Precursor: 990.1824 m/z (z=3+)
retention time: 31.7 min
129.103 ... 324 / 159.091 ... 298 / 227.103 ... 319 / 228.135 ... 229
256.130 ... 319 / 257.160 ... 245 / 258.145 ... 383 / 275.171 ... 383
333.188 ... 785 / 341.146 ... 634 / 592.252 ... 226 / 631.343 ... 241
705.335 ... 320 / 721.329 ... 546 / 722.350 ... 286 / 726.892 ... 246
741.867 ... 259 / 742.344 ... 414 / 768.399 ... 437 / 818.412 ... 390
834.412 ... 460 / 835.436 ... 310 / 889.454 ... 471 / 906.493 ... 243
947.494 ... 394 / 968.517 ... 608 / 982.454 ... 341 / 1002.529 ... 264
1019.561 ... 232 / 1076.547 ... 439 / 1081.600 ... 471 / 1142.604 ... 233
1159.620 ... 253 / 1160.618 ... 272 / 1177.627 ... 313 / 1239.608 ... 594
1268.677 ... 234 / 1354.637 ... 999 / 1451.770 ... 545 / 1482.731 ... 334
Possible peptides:
  QAAGSGHLLALGTPENPSWLSLHLQDQK [0.90]
Modified residues: none | Elemental formula: C131H206N38O41 | Theoretical neutral mass: 2967.5203 Da | Cleavages seen: 12 of 27 | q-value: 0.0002 | Source protein: Sex hormone-binding globulin (SHBG, P04278) | Residues: 258-285 | Residues whose order the peaks leave open: A2-L8, G12-T13, P14-N16, P17-W19, S21-L22, L24-D26, Q27-K28
Fragment matches:
341.146	int(PEN)
968.517	y8
1451.770	y12
889.454	b10-NH3
1081.600	y9
768.399	y6
947.494	y27+++
818.412	b9-NH3
258.145	y2-NH3
275.171	y2
129.103	y1-H2O
705.335	b8-NH3
227.103	int(PE)
256.130	int(GTP)
1177.627	b13
835.436	b9
159.091	Imm-W
722.350	b8
1160.618	b13-NH3
1002.529	b11-NH3
1159.620	b13-H2O
257.160	y2-H2O
906.493	b10
631.343	y5
1268.677	y23-H2O++
1019.561	b11
592.252	b7-NH3

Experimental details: Source organism: Homo sapiens. Experimental condition: material: serum; clinical group: HLA-conferred type 1 diabetes risk; time: time of delivery. Digestion: trypsin. How were the spectra acquired? On Q Exactive HF, using HCD.